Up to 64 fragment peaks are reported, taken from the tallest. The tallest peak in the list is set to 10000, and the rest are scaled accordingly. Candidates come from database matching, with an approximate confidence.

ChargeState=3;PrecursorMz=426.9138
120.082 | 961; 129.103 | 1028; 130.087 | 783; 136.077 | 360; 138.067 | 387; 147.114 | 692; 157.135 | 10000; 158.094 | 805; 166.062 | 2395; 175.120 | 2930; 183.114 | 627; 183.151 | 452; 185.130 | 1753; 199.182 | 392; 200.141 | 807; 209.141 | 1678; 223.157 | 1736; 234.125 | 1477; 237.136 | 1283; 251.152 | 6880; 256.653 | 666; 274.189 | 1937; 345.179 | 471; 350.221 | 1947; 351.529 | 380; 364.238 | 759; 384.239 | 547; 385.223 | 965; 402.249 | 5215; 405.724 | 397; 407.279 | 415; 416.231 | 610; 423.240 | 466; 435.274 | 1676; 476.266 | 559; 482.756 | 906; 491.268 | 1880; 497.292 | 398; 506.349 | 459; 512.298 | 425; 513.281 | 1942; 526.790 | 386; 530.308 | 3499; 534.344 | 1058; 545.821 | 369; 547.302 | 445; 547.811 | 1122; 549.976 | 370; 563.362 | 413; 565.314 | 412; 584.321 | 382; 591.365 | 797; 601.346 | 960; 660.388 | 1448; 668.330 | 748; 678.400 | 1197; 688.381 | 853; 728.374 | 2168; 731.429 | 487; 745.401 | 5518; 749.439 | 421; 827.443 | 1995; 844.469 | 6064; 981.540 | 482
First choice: AILHVGSAQQVR, 99%
Monoisotopic mass: 1277.7204 Da
Cleavage: one end was not made by the enzyme
What each peak is:
157.135,a2
251.152,internal LH
844.469,y8
745.401,y7
402.249,y3
530.308,y4
175.120,y1
728.374,y7-NH3
827.443,y8-NH3
350.221,internal LHV
513.281,y4-NH3
274.189,y2
491.268,y9^2
185.130,b2
223.157,internal LH-CO
209.141,internal HV-CO
435.274,b4
660.388,b7-H2O
237.136,internal HV
678.400,b7
547.811,y10^2
534.344,b5
385.223,y3-NH3
601.346,y5
482.756,y9-NH3^2
688.381,y6
158.094,y1-NH3
591.365,b6
364.238,internal ILH
384.239,y3-H2O
731.429,b8-H2O
506.349,a5
512.298,y4-H2O
749.439,b8
407.279,a4
584.321,y5-NH3

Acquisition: Proteolytic enzyme: trypsin. The spectra come from Orbitrap Exploris 480, and fragmentation was by HCD.